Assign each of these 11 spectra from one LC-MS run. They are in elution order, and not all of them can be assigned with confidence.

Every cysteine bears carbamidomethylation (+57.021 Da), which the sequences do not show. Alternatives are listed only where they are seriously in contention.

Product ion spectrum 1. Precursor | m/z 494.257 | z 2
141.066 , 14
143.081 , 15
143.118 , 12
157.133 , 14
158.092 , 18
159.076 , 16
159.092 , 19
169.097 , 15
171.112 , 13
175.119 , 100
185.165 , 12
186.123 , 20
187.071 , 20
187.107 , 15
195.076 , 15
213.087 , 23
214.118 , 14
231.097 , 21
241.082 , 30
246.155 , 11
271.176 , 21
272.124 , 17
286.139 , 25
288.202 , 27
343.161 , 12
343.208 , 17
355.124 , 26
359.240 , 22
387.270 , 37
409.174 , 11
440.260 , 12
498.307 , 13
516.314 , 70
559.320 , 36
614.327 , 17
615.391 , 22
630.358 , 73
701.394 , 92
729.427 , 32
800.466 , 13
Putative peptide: EENVEVLR
Probability correct: 95%
Lower-ranked matches: none
Chemical formula: C41H70N12O16; Intensity explained: 46%; Taxon: Madurella mycetomatis
Ion assignments: [(175.119, "y1"), (516.314, "y4"), (387.270, "y3"), (729.427, "y6"), (241.082, "b2-H2O"), (288.202, "y2"), (355.124, "b3-H2O"), (615.391, "y5"), (231.097, "a2"), (271.176, "y2-NH3"), (186.123, "internal NV-CO"), (158.092, "y1-NH3"), (214.118, "internal NV"), (498.307, "y4-H2O"), (343.161, "internal ENV")]

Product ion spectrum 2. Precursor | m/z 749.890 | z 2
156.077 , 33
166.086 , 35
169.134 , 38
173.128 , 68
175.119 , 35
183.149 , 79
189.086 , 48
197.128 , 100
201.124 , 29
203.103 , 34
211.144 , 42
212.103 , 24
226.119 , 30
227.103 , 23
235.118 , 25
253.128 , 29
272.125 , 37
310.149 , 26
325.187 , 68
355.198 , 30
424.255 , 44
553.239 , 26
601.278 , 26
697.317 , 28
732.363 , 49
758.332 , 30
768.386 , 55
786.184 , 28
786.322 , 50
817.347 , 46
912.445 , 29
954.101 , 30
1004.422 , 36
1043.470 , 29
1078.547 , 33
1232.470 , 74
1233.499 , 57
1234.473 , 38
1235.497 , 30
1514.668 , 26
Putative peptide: no confident match

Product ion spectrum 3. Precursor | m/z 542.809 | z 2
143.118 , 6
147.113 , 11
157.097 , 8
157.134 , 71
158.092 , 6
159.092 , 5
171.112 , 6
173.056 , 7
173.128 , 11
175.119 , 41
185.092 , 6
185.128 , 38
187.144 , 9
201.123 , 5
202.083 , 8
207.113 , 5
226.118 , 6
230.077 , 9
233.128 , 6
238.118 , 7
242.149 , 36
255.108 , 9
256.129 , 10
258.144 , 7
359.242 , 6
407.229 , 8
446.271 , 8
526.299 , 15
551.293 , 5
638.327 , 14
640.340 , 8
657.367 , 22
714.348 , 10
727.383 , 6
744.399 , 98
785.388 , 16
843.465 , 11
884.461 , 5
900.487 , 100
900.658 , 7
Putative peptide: unknown

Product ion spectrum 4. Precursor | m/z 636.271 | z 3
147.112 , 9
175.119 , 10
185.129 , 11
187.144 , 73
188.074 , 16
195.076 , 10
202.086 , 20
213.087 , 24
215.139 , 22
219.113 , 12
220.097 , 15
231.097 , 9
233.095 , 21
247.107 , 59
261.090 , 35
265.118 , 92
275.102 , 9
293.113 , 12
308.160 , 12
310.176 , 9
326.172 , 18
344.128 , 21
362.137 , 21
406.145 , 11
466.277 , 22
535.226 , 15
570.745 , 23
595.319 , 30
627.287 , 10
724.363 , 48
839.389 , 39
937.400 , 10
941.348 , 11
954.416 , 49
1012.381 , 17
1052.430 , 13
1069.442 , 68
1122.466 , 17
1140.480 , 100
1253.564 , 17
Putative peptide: unknown

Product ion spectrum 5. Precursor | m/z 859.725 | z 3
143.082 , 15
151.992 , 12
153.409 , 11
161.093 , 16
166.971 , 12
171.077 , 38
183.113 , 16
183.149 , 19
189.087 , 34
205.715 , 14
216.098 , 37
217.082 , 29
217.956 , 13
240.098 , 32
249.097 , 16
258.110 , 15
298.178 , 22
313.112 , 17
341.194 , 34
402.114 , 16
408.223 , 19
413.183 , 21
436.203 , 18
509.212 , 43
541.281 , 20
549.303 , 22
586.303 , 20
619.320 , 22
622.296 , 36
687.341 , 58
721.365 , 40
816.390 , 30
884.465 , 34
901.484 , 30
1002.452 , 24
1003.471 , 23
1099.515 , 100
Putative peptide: NEQHIVFEDDYSTDPTHSMLAK
Probability correct: 60%
Lower-ranked matches: anything else (40%)
Ion assignments: [(509.212, "b4"), (721.365, "b6"), (216.098, "a2"), (622.296, "b5"), (884.465, "y8"), (549.303, "y5")]

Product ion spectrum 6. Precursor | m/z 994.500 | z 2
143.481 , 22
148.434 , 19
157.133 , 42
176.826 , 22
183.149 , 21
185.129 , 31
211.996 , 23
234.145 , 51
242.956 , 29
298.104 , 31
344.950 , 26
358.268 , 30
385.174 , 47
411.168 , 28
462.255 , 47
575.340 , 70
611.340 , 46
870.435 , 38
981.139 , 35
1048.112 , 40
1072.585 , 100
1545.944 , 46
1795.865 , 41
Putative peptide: ALDGNTDGATPSEALIEVSK
Probability correct: 90%
Lower-ranked matches: none
Chemical formula: C83H138N22O34; Intensity explained: 49%; Taxon: Madurella mycetomatis
Ion assignments: [(1072.585, "y10"), (575.340, "y5"), (234.145, "y2"), (385.174, "internal PSEA"), (462.255, "y4"), (611.340, "internal PSEALI"), (157.133, "a2"), (185.129, "b2")]

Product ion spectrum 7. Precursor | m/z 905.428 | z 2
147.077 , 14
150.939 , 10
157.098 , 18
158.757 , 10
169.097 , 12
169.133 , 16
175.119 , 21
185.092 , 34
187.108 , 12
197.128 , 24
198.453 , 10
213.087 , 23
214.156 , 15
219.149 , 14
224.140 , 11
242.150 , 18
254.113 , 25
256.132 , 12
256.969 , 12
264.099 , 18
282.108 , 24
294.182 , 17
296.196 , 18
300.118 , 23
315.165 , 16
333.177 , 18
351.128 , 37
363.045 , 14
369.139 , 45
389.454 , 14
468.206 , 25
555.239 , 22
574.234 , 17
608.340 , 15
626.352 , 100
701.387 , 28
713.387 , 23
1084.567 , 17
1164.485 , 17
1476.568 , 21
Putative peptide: DPSSVSVYFDSPPVEGK
Probability correct: 85%
Lower-ranked matches: anything else (15%)
Chemical formula: C81H120N18O29; Intensity explained: 52%; Taxon: Madurella mycetomatis
Ion assignments: [(626.352, "y6"), (369.139, "b4-H2O"), (185.092, "a2"), (468.206, "b5-H2O"), (197.128, "internal PV"), (282.108, "b3-H2O"), (713.387, "y7"), (213.087, "b2"), (300.118, "b3"), (555.239, "b6-H2O"), (333.177, "y3"), (294.182, "internal PPV"), (315.165, "y3-H2O"), (169.133, "internal PV-CO"), (608.340, "y6-H2O"), (187.108, "y2-NH3")]

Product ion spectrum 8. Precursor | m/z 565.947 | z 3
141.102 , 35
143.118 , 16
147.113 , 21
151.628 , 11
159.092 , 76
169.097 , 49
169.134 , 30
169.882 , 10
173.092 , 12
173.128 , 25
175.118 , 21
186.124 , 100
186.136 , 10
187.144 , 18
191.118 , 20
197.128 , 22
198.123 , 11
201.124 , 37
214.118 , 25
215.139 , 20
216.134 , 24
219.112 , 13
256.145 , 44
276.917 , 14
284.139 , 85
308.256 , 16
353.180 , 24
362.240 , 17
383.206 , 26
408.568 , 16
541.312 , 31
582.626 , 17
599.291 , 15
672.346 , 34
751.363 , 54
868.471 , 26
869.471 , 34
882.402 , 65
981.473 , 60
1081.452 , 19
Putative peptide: NVFAPWVMMEESKK
Probability correct: 90%
Lower-ranked matches: none
Chemical formula: C77H118N18O21S2; Intensity explained: 37%; Taxon: Madurella mycetomatis
Ion assignments: [(186.124, "a2"), (159.092, "imm. W"), (882.402, "y7"), (981.473, "y8"), (751.363, "y6"), (383.206, "internal PWV"), (214.118, "b2"), (147.113, "y1"), (362.240, "y3")]

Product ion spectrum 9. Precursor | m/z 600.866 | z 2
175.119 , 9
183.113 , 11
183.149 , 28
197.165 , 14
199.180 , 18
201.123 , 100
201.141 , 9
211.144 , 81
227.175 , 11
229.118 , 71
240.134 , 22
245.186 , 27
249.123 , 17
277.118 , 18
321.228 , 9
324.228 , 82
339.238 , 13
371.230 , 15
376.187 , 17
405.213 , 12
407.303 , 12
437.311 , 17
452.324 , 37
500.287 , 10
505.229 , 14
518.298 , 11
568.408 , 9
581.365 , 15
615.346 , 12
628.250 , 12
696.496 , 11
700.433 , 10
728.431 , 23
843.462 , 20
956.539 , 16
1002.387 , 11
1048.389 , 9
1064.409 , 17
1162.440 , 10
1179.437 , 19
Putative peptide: no confident match

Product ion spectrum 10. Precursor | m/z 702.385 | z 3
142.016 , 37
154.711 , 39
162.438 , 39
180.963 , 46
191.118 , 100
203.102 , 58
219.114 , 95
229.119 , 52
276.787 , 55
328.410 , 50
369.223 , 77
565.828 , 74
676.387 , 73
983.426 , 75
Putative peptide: AFLQSLVEALELDVAHPPR
Probability correct: 60%
Lower-ranked matches: anything else (40%)
Ion assignments: [(191.118, "a2"), (219.114, "b2"), (369.223, "y3"), (676.387, "y6")]

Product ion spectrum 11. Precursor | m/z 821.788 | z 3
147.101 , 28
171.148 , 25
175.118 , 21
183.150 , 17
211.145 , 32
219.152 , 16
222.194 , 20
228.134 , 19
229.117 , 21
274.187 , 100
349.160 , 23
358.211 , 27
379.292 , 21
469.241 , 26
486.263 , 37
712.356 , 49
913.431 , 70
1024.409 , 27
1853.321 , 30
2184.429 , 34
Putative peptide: VVIEAGAVPIFVELLNSPEPDVR
Probability correct: 60%
Lower-ranked matches: anything else (40%)
Ion assignments: [(274.187, "y2"), (913.431, "y8"), (712.356, "y6"), (486.263, "y4"), (211.145, "internal PI"), (358.211, "internal PIF"), (469.241, "y4-NH3"), (171.148, "a2"), (175.118, "y1"), (229.117, "internal VE"), (228.134, "internal LN"), (183.150, "internal PI-CO")]

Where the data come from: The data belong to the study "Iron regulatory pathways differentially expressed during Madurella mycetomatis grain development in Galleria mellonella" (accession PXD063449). Origin (species): Madurella mycetomatis. Madurella mycetomatis grain formation was studied in a Galleria mellonella larval infection model by transcriptomics. The sample: strain: MM55; material: mycelia; treatment: iron limitation; time: 7 days; medium: iron-deplete yeast nitrogen base with glucose and glutamine, pH 6.5; extract: SDS lysate, FASP tryptic digest. The proteins underwent trypsin digestion. Precursors were fragmented using HCD; instrument: Q Exactive.